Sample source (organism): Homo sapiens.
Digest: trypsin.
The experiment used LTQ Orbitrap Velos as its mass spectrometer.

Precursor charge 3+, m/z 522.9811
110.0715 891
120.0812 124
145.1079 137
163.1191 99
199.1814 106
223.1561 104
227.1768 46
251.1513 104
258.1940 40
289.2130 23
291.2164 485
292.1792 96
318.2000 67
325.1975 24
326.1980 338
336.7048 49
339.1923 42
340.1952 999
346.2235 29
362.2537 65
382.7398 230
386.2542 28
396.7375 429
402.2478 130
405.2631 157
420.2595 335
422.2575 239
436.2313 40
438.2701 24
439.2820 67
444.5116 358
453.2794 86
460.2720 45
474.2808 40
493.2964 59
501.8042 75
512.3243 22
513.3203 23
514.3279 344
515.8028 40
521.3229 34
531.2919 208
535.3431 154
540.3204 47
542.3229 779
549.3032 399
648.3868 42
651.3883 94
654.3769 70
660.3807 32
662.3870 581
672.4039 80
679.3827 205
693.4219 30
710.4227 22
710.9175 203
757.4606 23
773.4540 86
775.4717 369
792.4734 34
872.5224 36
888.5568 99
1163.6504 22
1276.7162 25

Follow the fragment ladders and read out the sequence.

The precursor at m/z 522.9811 with charge 3+ has a neutral mass of 1565.921 Da.

y series, read from the C-terminus, starting from water plus a proton (19.018):
y1 291.2164: +272.1986 = K(+144.10)
y2 420.2595: +129.0431 = E
y3 549.3032: +129.0437 = E
y4 662.3870: +113.0838 = L/I
y5 775.4717: +113.0847 = L/I
y6 888.5568: +113.0851 = L/I
Remaining mass between the last y ion and MH+: 678.37 = an open gap

b ladder, starting at 1.007 for a proton, read from the N-terminus:
b1 292.1792: +291.1719 = F with the terminal +144.10
b2 405.2631: +113.0839 = L/I
b3 542.3229: +137.0598 = H
b4 679.3827: +137.0598 = H
b5 792.4734: +113.0907 = L/I
b ion 1276.7162: +484.2428 = an open gap
Gap between the last b ion and the whole peptide (MH+, less water): 272.20 = K(+144.10)

We match the spectrum to [iTRAQ4plex]-FLHHLIIEEK[iTRAQ4plex], calculated mass 1565.917 Da. These steps cannot tell L from I.

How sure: 0.99
Ion assignments:
mz,ion
110.0715,immonium H
120.0812,immonium F
145.1079,cleaved tag
199.1814,internal LI-CO
223.1561,internal LH-CO
227.1768,internal LI
251.1513,internal LH
291.2164,y(1)
292.1792,b(1)
340.1952,b(4)++
396.7375,b(5)++
402.2478,y(2)-H2O
405.2631,b(2)
420.2595,y(2)
453.2794,b(6)++
514.3279,a(3)
531.2919,y(3)-H2O
542.3229,b(3)
549.3032,y(3)
651.3883,a(4)
662.3870,y(4)
679.3827,b(4)
757.4606,y(5)-H2O
775.4717,y(5)
792.4734,b(5)
888.5568,y(6)
1276.7162,b(9)